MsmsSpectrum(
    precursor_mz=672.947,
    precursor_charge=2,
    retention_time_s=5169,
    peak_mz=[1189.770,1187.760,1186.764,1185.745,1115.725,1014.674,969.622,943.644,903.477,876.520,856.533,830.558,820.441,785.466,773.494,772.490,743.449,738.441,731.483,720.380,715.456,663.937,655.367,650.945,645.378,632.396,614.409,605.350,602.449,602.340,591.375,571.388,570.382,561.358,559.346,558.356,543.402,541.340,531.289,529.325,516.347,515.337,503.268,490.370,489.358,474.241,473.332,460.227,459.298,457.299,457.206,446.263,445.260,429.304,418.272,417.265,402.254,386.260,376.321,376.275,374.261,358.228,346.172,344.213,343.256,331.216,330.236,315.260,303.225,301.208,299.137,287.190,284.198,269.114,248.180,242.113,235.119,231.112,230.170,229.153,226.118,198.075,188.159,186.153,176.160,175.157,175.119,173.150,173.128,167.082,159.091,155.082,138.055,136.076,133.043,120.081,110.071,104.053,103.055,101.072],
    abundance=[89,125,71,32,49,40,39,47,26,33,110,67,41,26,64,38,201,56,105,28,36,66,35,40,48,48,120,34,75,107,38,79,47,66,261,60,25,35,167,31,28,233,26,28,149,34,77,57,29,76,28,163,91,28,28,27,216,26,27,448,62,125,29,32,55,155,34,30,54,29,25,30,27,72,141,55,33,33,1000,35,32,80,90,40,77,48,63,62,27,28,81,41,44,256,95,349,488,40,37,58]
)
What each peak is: [(376.275, "y1 +K(tmt)"), (489.358, "y2 +I"), (602.449, "y3 +I"), (830.558, "y5 +LD"), (943.644, "y6 +I"), (301.208, "b1 +(tmt)-A"), (402.254, "b2 +T"), (515.337, "b3 +I"), (743.449, "b5 +LD"), (856.533, "b6 +I"), (969.622, "b7 +I"), (374.261, "a2"), (715.456, "a5"), (663.937, "precursor-H2O++"), (230.170, "intact tag")]
Candidate peptides: {"(tmt)-ATILDIIK(tmt)": "98%"}
PTMs: a TMT 6/10/11-plex tag on the N-terminus and a TMT 6/10/11-plex tag on K8 | Formula: C57[13C]8H115N11[15N]2O16 | Calculated monoisotopic mass: 1343.8794 Da | Share of listed intensity explained: 32% | Bond coverage: 6 of 7 | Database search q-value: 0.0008 | Protein match: Testis-specific serine/threonine-protein kinase 4 (TSSK4, F6RLA2) | Location: 280-287

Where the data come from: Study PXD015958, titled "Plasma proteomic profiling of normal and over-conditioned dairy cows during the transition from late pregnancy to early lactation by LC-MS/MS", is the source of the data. Species of origin: Bos taurus. The enzyme used for digestion was trypsin. Data were collected on Q Exactive Plus.